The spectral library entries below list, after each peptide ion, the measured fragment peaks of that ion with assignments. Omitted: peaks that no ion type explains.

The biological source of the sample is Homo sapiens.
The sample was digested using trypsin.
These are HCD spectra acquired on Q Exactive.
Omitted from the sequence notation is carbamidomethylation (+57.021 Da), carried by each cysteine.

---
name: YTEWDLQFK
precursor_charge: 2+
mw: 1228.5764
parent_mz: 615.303
msms:
- [86.097, 1000, "imm L/I"]
- [88.040, 66, "imm D"]
- [101.072, 103, "imm Q"]
- [102.056, 164, "imm E"]
- [120.082, 624, "imm F"]
- [129.103, 273, "y1-H2O"]
- [130.087, 89, "y1-NH3"]
- [136.077, 924, "imm Y"]
- [147.114, 199, "y1"]
- [237.126, 226, "a2"]
- [247.109, 149, "b2-H2O"]
- [265.120, 86, "b2"]
- [294.182, 81, "y2"]
- [376.157, 57, "b3-H2O"]
- [422.239, 75, "y3"]
- [535.319, 79, "y4"]
- [650.350, 86, "y5"]
- [836.442, 187, "y6"]
- [965.485, 167, "y7"]
- [1066.523, 90, "y8"]
Est. probability: 99%

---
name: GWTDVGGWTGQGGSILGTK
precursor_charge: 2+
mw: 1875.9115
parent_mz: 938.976
msms:
- [129.104, 159, "y1-H2O"]
- [147.115, 174, "y1"]
- [159.095, 111, "imm W"]
- [244.111, 451, "b2"]
- [305.185, 240, "y3"]
- [345.160, 122, "b3"]
- [418.274, 173, "y4"]
- [442.178, 138, "b4-H2O"]
- [460.183, 183, "b4"]
- [541.244, 106, "b5-H2O"]
- [559.256, 157, "b5"]
- [732.437, 279, "y8"]
- [917.516, 446, "y10"]
- [1018.559, 593, "y11"]
- [1204.643, 210, "y12"]
- [1261.669, 301, "y13"]
- [1300.688, 109, "y14-H2O"]
- [1318.689, 1000, "y14"]
Est. probability: 99%

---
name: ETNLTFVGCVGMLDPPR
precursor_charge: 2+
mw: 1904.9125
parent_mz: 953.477
msms:
- [175.121, 125, "y1"]
- [327.131, 124, "b3-H2O"]
- [345.142, 110, "b3"]
- [369.229, 1000, "y3"]
- [430.234, 60, "int. TNLT"]
- [542.271, 59, "y10-H2O++"]
- [559.280, 52, "b5"]
- [688.342, 67, "b6-H2O"]
- [716.354, 60, "y13-NH3++"]
- [785.408, 103, "y7"]
- [1101.537, 408, "y10"]
- [1200.602, 214, "y11"]
- [1347.681, 187, "y12"]
Est. probability: 99%

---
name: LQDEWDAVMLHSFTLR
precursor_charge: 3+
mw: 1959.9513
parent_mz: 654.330
msms:
- [159.092, 506, "imm W"]
- [175.121, 354, "y1"]
- [225.127, 208, "b2-NH3"]
- [242.152, 429, "b2"]
- [373.153, 228, "int. WDA"]
- [623.351, 622, "y5"]
- [738.385, 210, "y12++"]
- [760.416, 799, "y6"]
- [860.419, 274, "y14++"]
- [915.939, 184, "y15-NH3++"]
- [1004.542, 1000, "y8"]
- [1103.612, 375, "y9"]
- [1174.636, 252, "y10"]
Est. probability: 90%

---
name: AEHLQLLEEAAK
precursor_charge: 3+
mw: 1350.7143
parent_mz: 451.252
msms:
- [102.056, 394, "imm E"]
- [110.072, 334, "imm H"]
- [129.104, 1000, "y1-H2O"]
- [130.088, 256, "y1-NH3"]
- [147.115, 637, "y1"]
- [201.126, 570, "y2-NH3"]
- [218.154, 225, "y2"]
- [289.192, 214, "y3"]
- [338.149, 288, "b3"]
- [394.230, 572, "b7-H2O++"]
- [418.234, 199, "y4"]
- [508.260, 135, "int. EHLQ"]
- [547.273, 774, "y5"]
- [579.297, 528, "b5"]
- [660.356, 338, "y6"]
- [692.375, 343, "b6"]
- [787.437, 233, "b7-H2O"]
Est. probability: 99%